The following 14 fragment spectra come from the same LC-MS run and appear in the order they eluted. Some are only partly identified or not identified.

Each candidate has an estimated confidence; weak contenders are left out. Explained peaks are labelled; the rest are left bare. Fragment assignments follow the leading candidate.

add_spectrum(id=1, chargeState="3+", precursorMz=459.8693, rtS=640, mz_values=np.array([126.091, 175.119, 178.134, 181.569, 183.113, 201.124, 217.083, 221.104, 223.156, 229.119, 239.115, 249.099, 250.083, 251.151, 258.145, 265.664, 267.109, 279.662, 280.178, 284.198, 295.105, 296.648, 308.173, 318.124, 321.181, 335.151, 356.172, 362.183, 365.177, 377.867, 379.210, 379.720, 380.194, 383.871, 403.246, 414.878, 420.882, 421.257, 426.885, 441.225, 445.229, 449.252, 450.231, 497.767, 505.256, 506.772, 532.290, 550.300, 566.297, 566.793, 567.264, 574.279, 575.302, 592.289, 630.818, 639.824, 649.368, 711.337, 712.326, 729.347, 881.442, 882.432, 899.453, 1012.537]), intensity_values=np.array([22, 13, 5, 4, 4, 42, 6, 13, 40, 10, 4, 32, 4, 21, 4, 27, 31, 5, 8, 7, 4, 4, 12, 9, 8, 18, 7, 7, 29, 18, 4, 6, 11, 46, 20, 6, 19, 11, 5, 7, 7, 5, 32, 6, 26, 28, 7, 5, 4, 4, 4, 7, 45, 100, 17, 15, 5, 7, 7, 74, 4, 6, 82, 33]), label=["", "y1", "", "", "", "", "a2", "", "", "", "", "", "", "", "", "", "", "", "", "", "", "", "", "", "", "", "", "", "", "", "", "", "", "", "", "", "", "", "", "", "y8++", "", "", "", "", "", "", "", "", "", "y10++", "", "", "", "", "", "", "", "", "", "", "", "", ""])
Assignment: DEEDVEGTDGRR
Assignment confidence: about even
Next best: -
Precursor neutral mass: 1376.586 Da

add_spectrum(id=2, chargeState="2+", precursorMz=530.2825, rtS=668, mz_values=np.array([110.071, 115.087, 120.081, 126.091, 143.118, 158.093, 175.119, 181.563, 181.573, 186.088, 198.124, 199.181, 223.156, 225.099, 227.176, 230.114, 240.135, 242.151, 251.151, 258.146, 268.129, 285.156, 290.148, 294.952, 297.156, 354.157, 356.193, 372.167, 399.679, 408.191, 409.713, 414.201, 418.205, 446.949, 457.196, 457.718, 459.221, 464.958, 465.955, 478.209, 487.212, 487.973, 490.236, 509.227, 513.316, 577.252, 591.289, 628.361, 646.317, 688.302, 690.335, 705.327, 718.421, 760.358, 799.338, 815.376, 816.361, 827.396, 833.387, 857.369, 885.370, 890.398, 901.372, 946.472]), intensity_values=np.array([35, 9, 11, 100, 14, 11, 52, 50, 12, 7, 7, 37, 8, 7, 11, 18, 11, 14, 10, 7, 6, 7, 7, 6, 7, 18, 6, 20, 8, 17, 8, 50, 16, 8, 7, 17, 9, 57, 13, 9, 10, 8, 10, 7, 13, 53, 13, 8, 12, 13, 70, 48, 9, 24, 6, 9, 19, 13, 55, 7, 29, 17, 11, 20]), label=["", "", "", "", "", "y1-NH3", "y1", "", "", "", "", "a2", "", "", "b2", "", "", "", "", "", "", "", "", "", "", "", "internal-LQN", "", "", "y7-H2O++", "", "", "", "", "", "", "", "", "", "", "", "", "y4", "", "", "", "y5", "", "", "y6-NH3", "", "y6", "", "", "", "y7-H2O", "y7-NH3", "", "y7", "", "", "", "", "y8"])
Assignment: ILQNTNSNR
Assignment confidence: almost certain
Next best: -
Bond coverage: 6 of 8
Precursor neutral mass: 1058.550 Da
Stretches of unproven order: N6-N8
Probable co-eluting peptide: FSHINQC[+57.0215]R, charge 2, m/z 531.25; its peaks: 372.167 b3 | 577.252 y4 | 690.335 y5 | 827.396 y6

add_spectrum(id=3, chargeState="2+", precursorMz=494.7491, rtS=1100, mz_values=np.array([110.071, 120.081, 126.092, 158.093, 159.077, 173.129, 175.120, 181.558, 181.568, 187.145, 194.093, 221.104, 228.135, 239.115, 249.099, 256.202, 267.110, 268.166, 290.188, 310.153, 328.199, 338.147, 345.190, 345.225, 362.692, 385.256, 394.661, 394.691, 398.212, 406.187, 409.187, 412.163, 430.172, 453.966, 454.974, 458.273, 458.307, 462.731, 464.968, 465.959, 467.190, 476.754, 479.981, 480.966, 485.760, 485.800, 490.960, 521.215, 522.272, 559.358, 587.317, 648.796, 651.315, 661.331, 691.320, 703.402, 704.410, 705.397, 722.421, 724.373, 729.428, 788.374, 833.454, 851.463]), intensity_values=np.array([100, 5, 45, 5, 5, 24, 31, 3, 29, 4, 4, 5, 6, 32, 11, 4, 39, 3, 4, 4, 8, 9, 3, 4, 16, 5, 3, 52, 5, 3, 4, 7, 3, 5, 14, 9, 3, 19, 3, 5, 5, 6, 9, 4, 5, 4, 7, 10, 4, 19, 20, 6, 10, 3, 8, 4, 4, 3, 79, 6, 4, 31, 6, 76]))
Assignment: unassigned
Precursor neutral mass: 987.484 Da

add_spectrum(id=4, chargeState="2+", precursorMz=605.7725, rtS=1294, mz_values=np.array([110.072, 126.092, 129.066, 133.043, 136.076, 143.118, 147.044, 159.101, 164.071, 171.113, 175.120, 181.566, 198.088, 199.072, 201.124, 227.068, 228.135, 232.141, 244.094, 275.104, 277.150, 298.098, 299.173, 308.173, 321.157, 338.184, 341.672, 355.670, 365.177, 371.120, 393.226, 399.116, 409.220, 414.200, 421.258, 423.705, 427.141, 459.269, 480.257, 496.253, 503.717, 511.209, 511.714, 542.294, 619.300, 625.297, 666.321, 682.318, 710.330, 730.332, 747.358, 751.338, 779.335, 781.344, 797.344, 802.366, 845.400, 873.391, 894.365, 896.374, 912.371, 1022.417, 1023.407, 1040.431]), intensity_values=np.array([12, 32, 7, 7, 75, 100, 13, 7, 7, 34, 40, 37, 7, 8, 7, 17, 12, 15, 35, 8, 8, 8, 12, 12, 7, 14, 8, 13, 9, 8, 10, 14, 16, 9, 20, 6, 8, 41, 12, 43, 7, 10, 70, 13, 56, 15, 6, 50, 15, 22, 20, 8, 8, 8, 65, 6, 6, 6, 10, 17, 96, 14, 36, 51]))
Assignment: unidentified
Precursor neutral mass: 1209.530 Da

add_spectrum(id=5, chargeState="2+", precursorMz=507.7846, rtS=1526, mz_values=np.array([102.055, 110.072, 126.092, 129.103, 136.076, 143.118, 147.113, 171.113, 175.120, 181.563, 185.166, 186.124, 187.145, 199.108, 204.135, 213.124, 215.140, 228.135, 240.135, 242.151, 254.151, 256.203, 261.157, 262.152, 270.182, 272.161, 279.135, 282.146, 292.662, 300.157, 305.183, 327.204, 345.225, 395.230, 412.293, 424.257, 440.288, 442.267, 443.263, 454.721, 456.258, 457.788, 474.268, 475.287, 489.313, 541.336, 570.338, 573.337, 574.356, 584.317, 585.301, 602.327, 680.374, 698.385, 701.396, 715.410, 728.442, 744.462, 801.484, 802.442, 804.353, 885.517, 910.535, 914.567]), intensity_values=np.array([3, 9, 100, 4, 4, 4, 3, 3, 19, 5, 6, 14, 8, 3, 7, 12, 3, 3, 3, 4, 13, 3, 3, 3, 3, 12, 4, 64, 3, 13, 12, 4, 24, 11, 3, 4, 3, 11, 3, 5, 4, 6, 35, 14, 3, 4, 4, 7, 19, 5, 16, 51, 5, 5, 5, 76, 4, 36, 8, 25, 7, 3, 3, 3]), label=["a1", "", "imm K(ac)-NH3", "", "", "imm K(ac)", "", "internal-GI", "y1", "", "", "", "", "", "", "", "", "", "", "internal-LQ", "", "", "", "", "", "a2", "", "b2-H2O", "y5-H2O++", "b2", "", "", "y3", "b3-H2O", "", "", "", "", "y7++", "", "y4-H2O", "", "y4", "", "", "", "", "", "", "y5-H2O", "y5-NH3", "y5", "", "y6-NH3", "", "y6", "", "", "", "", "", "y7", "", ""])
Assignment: EK[+42.0106]LQEGIR
Assignment confidence: almost certain
Next best: -
Bond coverage: 6 of 7
Precursor neutral mass: 1013.555 Da
Stretches of unproven order: G6-I7

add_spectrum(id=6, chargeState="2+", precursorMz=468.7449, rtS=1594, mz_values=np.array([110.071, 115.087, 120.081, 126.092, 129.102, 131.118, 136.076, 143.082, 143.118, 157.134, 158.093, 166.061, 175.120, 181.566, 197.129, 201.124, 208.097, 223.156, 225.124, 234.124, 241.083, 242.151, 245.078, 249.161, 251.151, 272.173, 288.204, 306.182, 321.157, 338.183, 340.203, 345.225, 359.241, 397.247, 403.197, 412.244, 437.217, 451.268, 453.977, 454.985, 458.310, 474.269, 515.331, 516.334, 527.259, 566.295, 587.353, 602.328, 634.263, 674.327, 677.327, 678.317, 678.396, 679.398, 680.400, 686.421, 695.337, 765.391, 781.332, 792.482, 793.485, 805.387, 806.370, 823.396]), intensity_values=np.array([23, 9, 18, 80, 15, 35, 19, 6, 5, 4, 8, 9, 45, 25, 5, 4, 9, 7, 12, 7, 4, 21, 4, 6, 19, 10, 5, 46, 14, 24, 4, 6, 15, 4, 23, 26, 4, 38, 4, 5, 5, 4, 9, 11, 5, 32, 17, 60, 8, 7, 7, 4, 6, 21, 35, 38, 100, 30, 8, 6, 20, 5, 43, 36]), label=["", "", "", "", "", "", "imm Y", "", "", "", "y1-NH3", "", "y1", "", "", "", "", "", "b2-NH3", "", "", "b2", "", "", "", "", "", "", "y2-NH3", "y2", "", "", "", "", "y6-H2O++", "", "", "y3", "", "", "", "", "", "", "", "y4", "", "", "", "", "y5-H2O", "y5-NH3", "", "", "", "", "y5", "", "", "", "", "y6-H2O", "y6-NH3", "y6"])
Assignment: LQEDIYR
Assignment confidence: almost certain
Next best: -
Bond coverage: 6 of 6
Precursor neutral mass: 935.475 Da
Stretches of unproven order: none

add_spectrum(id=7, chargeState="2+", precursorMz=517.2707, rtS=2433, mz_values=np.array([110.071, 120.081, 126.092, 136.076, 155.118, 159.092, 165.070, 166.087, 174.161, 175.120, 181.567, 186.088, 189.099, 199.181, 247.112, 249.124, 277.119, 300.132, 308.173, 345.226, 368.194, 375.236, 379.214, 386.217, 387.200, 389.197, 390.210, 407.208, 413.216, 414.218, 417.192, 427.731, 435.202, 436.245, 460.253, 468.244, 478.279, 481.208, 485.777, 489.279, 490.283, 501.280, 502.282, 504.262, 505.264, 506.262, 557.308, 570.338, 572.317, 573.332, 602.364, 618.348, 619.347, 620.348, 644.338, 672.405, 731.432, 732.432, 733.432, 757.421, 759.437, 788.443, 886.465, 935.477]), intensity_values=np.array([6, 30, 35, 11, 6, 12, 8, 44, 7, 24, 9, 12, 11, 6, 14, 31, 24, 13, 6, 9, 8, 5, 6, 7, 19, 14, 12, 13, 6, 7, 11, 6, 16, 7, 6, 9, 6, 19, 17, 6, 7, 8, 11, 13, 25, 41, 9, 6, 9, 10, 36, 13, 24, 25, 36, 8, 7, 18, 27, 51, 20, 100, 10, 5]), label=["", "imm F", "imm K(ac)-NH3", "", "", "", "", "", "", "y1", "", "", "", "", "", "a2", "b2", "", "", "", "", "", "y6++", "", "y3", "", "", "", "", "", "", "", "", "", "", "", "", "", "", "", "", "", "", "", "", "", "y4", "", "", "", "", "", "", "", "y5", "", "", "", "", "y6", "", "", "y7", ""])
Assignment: FELSK[+42.0106]PDR
Assignment confidence: highly likely
Next best: -
Bond coverage: 6 of 7
Precursor neutral mass: 1032.527 Da
Stretches of unproven order: P6-D7

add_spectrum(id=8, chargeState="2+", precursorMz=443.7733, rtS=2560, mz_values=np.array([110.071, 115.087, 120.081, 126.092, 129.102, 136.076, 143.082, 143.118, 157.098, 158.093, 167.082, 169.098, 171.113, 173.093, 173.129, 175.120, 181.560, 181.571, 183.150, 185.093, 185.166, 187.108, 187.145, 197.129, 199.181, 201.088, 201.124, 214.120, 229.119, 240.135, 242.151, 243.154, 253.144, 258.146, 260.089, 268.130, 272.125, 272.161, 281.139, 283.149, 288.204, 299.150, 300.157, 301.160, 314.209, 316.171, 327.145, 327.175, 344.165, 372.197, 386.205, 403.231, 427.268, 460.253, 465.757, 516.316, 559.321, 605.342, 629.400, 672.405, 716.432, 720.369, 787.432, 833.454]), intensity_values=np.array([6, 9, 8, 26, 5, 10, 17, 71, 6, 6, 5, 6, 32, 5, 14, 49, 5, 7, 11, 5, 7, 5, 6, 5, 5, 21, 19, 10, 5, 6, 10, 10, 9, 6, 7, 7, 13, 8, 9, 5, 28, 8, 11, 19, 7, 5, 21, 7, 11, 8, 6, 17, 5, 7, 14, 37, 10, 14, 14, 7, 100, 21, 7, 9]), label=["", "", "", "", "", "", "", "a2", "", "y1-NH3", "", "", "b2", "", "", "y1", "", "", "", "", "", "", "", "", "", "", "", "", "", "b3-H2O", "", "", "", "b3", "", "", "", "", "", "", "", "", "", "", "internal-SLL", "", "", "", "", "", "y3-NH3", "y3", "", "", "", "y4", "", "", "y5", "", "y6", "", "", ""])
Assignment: AVSLLVER
Assignment confidence: highly likely
Next best: -
Bond coverage: 5 of 7
Precursor neutral mass: 885.532 Da
Stretches of unproven order: A1-V2, V6-E7

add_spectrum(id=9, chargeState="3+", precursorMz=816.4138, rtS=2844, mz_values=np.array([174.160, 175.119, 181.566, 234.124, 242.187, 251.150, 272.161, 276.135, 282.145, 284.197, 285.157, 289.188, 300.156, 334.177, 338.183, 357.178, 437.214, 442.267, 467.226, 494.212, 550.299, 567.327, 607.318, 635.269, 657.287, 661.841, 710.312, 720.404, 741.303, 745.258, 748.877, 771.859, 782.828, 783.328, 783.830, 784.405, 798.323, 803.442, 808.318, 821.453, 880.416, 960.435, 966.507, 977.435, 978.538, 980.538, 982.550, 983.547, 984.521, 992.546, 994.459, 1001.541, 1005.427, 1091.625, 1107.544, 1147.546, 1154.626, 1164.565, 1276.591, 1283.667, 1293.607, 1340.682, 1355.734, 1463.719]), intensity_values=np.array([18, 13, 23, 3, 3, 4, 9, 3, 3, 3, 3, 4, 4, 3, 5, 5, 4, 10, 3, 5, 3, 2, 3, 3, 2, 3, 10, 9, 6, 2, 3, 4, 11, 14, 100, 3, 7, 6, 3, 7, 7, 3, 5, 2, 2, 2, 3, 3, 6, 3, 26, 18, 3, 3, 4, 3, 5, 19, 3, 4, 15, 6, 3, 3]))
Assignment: no confident match
Precursor neutral mass: 2446.220 Da

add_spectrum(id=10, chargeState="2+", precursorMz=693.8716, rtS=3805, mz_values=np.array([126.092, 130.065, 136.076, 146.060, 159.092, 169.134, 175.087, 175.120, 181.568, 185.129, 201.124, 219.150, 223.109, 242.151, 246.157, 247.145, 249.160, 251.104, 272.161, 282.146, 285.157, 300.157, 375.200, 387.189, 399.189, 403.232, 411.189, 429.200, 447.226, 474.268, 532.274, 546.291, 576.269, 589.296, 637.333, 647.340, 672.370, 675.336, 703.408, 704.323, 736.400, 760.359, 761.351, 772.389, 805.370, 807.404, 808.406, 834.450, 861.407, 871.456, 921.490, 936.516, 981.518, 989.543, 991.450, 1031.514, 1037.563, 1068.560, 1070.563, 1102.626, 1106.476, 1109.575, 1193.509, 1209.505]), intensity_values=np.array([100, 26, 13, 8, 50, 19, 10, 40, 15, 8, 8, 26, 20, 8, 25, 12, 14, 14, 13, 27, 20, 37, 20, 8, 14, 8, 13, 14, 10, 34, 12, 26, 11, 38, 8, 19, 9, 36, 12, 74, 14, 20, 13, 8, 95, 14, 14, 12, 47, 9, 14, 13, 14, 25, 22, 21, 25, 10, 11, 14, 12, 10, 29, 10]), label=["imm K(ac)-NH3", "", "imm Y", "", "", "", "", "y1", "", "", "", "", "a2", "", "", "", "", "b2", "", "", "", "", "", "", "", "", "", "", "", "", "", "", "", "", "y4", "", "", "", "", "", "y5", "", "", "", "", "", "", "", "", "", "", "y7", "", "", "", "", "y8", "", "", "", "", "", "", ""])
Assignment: SYVTSLVEK[+42.0106]YR
Assignment confidence: more likely than not
Next best: -
Precursor neutral mass: 1385.729 Da

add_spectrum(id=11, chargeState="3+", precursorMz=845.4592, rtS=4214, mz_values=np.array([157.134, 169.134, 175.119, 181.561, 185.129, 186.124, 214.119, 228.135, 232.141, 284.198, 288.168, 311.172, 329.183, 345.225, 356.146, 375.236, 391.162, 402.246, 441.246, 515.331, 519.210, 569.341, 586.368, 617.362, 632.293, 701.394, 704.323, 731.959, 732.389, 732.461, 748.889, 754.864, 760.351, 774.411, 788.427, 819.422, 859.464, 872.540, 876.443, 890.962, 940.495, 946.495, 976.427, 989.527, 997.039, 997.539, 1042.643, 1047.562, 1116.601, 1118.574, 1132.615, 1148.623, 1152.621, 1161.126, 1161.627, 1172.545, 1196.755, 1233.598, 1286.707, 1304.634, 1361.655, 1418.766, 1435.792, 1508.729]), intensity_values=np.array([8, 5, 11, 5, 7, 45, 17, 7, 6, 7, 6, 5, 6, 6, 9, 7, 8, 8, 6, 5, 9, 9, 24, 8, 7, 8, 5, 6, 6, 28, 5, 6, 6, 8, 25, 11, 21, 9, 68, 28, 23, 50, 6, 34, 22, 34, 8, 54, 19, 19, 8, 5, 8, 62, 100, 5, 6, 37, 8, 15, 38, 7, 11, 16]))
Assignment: no reliable match
Precursor neutral mass: 2533.356 Da

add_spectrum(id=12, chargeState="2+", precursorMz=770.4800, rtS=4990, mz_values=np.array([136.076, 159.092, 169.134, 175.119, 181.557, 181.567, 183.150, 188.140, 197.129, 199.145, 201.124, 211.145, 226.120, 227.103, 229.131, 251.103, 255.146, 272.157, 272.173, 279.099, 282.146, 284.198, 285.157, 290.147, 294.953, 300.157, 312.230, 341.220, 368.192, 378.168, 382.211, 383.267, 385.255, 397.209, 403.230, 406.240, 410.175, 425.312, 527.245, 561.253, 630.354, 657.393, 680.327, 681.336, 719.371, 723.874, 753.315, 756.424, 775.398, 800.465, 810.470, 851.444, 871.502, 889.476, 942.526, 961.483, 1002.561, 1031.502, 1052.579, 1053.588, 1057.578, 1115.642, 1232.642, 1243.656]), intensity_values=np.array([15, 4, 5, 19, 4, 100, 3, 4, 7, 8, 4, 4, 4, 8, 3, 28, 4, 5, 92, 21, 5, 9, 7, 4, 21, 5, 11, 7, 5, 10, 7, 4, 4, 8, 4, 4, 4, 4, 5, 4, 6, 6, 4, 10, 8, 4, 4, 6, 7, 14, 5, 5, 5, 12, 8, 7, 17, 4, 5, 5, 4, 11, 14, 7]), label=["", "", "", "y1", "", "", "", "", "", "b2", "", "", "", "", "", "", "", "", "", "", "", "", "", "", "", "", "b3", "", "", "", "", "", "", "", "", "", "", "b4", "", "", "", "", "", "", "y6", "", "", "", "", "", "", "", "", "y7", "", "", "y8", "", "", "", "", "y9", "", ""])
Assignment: VVLLILK[+42.0106]TNDLTR
Assignment confidence: highly likely
Next best: -
Bond coverage: 7 of 12
Precursor neutral mass: 1538.945 Da
Stretches of unproven order: T8-T12

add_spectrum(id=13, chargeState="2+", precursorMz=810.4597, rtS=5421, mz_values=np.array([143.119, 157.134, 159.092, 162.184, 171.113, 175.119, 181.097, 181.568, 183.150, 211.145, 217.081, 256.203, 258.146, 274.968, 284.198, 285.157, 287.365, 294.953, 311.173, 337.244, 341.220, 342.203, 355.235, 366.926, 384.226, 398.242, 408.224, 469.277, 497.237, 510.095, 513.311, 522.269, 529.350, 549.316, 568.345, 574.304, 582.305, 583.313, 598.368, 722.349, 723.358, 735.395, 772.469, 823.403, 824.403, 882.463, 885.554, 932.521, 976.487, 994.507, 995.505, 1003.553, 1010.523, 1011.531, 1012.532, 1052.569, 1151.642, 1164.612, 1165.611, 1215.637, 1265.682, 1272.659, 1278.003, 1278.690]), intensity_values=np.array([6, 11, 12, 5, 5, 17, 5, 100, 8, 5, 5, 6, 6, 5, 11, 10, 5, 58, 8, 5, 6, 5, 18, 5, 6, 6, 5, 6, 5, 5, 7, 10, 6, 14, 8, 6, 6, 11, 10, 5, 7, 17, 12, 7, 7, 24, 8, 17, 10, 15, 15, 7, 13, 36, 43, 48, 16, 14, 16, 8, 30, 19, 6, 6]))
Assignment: no confident match
Precursor neutral mass: 1618.905 Da

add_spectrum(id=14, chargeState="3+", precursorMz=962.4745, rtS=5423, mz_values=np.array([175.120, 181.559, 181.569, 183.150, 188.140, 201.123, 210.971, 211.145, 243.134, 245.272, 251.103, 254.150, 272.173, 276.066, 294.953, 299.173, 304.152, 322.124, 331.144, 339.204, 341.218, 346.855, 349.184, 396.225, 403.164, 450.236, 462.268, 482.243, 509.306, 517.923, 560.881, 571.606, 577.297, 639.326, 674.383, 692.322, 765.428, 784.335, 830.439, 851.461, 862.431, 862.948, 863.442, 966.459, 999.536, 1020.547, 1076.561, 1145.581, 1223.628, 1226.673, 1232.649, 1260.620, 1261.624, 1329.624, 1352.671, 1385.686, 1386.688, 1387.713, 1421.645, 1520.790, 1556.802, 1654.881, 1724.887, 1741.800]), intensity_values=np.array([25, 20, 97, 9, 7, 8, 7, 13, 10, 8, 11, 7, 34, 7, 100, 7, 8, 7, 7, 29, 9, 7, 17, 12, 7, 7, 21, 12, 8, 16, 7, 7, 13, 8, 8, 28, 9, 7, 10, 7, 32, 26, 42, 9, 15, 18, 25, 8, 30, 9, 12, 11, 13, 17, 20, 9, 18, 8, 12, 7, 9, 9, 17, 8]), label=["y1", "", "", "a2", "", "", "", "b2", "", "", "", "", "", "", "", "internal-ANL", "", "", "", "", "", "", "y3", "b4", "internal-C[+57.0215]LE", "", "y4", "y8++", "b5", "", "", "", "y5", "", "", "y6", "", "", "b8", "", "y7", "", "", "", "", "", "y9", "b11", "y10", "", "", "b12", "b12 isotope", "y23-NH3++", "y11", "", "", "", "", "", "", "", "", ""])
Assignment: LPANLGTYSLDDC[+57.0215]LEFITK[+42.0106]DDLSSR
Assignment confidence: almost certain
Next best: -
Bond coverage: 16 of 24
Precursor neutral mass: 2884.402 Da
Stretches of unproven order: L1-P2, A3-N4, G6-Y8, S9-D11, C13-L14

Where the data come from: Sample from Saccharomyces cerevisiae. Experimental condition: material: cells; medium: medium lacking leucine and uracil. The proteins underwent trypsin digestion. These are HCD spectra acquired on Orbitrap Eclipse.